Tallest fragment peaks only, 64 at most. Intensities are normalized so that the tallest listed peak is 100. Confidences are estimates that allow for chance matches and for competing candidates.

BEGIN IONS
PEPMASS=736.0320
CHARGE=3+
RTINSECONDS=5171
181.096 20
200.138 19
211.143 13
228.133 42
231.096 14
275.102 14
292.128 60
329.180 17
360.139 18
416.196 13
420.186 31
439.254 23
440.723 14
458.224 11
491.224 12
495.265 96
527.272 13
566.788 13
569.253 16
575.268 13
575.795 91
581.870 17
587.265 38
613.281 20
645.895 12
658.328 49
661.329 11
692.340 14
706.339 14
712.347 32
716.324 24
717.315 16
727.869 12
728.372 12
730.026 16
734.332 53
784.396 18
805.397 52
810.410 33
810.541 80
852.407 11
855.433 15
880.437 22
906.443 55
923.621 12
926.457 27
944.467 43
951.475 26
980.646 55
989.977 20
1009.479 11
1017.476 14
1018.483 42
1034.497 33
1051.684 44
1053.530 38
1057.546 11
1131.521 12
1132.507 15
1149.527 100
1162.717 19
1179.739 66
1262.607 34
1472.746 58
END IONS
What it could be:
1) (cam)-LGTEEFPLIDQTFYPNHK [0.80]
Observed mass: 2205.074 Da
Peak annotations: 495.265 (y4+) | 658.328 (y5+) | 805.397 (y6+) | 906.443 (y7+) | 1034.497 (y8+) | 1149.527 (y9+) | 575.268 (y9++) | 1262.607 (y10+) | 1472.746 (y12+) | 810.410 (y13++) | 989.977 (y16++) | 1018.483 (y17++) | 228.133 (b2+) | 329.180 (b3+) | 458.224 (b4+) | 587.265 (b5+) | 734.332 (b6+) | 944.467 (b8+) | 1057.546 (b9+) | 1017.476 (y8-NH3+) | 1131.521 (y9-H2O+) | 1132.507 (y9-NH3+) | 727.869 (y12-H2O++) | 1009.479 (y17-H2O++) | 569.253 (b5-H2O+) | 716.324 (b6-H2O+) | 926.457 (b8-H2O+) | 200.138 (a2+) | 706.339 (a6+) | 730.026 (precursor-H2O+++) | 211.143 (int PL) | 231.096 (int TE) | 360.139 (int TEE) | 439.254 (int PLID) | 728.372 (y12-H2O++ 13C)

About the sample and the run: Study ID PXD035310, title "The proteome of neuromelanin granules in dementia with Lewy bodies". Sample from Homo sapiens. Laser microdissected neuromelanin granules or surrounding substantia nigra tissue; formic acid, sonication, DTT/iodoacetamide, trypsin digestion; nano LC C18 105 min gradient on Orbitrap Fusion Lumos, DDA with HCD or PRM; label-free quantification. The peptides result from digestion with trypsin. For these measurements the instrument was Orbitrap Fusion Lumos and fragmentation was done by HCD.